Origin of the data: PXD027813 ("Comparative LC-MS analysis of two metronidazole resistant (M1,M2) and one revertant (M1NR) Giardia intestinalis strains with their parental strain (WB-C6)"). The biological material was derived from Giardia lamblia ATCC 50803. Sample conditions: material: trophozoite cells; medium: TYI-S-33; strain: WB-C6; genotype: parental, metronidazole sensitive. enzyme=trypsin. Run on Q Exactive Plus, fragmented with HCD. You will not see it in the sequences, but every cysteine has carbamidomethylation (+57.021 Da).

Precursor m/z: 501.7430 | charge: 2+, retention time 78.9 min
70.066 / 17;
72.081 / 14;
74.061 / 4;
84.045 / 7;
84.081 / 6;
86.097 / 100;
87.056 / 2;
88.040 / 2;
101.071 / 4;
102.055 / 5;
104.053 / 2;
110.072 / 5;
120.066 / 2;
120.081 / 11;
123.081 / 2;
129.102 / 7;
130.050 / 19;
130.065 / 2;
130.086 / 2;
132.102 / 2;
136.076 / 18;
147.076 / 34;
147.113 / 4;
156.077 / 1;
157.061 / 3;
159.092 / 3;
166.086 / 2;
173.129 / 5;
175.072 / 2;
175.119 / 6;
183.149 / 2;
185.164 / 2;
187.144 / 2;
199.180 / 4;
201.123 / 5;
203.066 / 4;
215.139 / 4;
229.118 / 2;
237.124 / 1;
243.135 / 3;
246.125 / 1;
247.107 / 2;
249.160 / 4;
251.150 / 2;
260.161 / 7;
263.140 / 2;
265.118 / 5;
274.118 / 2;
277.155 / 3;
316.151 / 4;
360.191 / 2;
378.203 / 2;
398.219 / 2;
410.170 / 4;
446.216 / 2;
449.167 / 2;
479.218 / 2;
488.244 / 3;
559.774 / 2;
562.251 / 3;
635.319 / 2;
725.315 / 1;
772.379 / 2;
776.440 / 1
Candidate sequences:
  SDIYTYLQ | very high, 98%
Formula: C46H67N9O16 | Matched intensity: 63% | Cleavages seen: 5 of 7 | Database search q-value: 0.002 | From protein: Ankyrin repeat protein 1 (GL50803_0017551, A8BPT2) | Protein's organism: Giardia intestinalis | Observed mass: 1001.471 Da
Assigned peaks:
m/z 147.076: y(1)
m/z 260.161: y(2)
m/z 203.066: b(2)
m/z 316.151: b(3)
m/z 479.218: b(4)
m/z 130.050: y(1)-17
m/z 243.135: y(2)-17
m/z 562.251: b(5)-18
m/z 725.315: b(6)-18
m/z 175.072: a(2)
m/z 201.123: int DI-28
m/z 229.118: int DI
m/z 237.124: int YT-28
m/z 247.107: int YT-18
m/z 249.160: int IY-28
m/z 265.118: int YT
m/z 277.155: int IY
m/z 360.191: int IYT-18
m/z 378.203: int IYT
m/z 74.061: immonium T
m/z 84.045: immonium Q-17
m/z 86.097: immonium L/I
m/z 88.040: immonium D
m/z 101.071: immonium Q
m/z 136.076: immonium Y